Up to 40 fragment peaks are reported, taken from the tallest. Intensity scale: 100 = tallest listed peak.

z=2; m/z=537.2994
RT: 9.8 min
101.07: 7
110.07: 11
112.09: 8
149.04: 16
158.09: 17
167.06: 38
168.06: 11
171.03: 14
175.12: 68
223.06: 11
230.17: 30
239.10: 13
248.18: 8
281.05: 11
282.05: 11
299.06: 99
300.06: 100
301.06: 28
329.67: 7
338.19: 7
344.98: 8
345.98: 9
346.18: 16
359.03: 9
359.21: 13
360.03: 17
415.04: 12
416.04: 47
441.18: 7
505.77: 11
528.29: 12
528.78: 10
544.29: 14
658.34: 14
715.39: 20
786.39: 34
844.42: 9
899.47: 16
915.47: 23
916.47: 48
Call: (tmt)-EGQNQLR - 95%
PTMs: a TMT 6/10/11-plex tag on the N-terminus
Elemental formula: C41[13C]4H77N14[15N]O15
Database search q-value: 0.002
From protein: Amyloid beta precursor protein binding family B member 1 (Apbb1, P46933)
Residues: 72-78
Measured neutral mass: 1072.584 Da
Order not shown by the fragments: G2-Q3
Interpreted peaks:
175.12	y1
715.39	y6
359.21	b1
544.29	b3
658.34	b4
786.39	b5
899.47	b6
158.09	y1-NH3
528.29	p-H2O²⁺
528.78	p-NH3²⁺
101.07	immonium Q
112.09	immonium R-NH3
230.17	cleaved tag

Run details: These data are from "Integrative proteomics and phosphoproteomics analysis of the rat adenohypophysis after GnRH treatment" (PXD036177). This one is from Rattus norvegicus. The sample: material: adenohypophysis; multiplexed conditions: negative control and GnRH (gonadorelin) treated. Protease: trypsin. Acquisition: HCD on Q Exactive HF.